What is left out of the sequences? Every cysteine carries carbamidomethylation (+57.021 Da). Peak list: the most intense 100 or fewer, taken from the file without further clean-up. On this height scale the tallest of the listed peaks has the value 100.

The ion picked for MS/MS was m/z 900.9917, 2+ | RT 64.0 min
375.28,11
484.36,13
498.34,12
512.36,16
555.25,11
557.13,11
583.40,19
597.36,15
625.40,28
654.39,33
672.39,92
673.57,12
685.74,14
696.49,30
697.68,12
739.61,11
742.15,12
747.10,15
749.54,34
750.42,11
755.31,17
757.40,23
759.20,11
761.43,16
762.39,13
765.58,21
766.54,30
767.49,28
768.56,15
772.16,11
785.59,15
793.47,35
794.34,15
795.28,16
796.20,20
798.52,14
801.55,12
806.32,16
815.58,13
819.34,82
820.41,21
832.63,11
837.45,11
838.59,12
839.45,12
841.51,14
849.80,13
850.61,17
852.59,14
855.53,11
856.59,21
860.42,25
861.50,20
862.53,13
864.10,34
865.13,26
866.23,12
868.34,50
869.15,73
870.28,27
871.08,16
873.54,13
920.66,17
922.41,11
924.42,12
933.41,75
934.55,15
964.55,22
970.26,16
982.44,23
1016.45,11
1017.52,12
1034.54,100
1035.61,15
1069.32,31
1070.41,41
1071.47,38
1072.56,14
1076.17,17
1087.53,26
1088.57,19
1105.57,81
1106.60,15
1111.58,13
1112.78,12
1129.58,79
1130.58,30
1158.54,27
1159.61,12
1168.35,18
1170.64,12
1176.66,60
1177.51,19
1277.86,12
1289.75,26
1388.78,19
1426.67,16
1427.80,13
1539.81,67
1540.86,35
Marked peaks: y_3 = 375.28 | y_6 = 672.39 | y_7 = 819.34 | y_8 = 933.41 | y_9 = 1034.54 | y_10 = 1105.57 | y_11 = 1176.66 | y_12 = 1289.75 | y_13 = 1388.78 | b_5 = 512.36 | b_6 = 625.40 | b_7 = 696.49 | b_11 = 1129.58 | b_14 = 1426.67 | b_15 = 1539.81 | y_6-H2O = 654.39 | y_9-NH3 = 1017.52 | y_10-H2O = 1087.53 | y_11-H2O = 1158.54 | b_9-H2O = 850.61 | b_10-H2O = 964.55 | b_11-H2O = 1111.58 | a_5 = 484.36 | a_6 = 597.36 | y_6 iso1 = 673.57 | b_7 iso1 = 697.68 | y_7 iso1 = 820.41 | y_8 iso1 = 934.55 | y_9 iso1 = 1035.61 | y_10 iso1 = 1106.60 | b_11 iso1 = 1130.58 | y_11 iso1 = 1177.51 | b_14 iso1 = 1427.80 | b_15 iso1 = 1540.86
Best match: EAIVVIAATNFPEAIDK (secure)
Modified residues: none | Monoisotopic mass: 1799.9669 Da | Bond coverage: 10 of 16 | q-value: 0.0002 | From protein: ATP-dependent zinc metallopeptidase (TCDM_05053, V5BP04) | Location: 321-337 | Organism: Trypanosoma cruzi | Stretches of unproven order: E1-V4, P12-A14, D16-K17

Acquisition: Material from Trypanosoma cruzi Dm28c was analysed. Recorded for this sample: strain: Dm28c; genotype: wild type. Enzymatic digestion was performed using trypsin. Instrument = LTQ Orbitrap XL ETD. Low-resolution MS/MS; allow 0.5 m/z on fragment masses.